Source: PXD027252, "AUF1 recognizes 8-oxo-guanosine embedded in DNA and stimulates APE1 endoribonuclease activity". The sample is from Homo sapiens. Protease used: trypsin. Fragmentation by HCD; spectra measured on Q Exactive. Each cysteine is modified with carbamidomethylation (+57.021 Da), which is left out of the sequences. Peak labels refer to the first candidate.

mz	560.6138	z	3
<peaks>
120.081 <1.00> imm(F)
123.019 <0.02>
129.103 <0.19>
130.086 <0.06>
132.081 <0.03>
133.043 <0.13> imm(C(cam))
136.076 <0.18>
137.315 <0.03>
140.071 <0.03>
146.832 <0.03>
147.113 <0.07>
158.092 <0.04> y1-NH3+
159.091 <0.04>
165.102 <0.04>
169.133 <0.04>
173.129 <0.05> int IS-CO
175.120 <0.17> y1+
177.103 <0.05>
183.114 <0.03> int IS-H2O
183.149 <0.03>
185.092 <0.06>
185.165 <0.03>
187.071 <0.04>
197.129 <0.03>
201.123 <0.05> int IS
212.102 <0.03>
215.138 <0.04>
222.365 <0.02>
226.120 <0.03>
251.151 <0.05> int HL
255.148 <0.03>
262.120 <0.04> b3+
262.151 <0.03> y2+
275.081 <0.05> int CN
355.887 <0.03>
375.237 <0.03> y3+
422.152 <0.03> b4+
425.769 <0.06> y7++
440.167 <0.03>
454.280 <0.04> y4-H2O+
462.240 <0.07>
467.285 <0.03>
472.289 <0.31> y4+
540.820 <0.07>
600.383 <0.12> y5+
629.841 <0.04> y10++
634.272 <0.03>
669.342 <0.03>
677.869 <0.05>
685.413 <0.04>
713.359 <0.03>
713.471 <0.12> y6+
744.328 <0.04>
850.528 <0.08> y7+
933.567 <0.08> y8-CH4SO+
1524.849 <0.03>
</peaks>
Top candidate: GGFCNFM[Oxidation]HLKPISR
Certainty: 99%
Alternatives: none
Chemical formula: C74H114N22O19S2 | Error: +7.4 ppm | Bond coverage: 9 of 13 | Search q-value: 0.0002 | From protein: Splicing factor U2AF 35 kDa subunit (U2AF1, Q01081) | Measured neutral mass: 1678.820 Da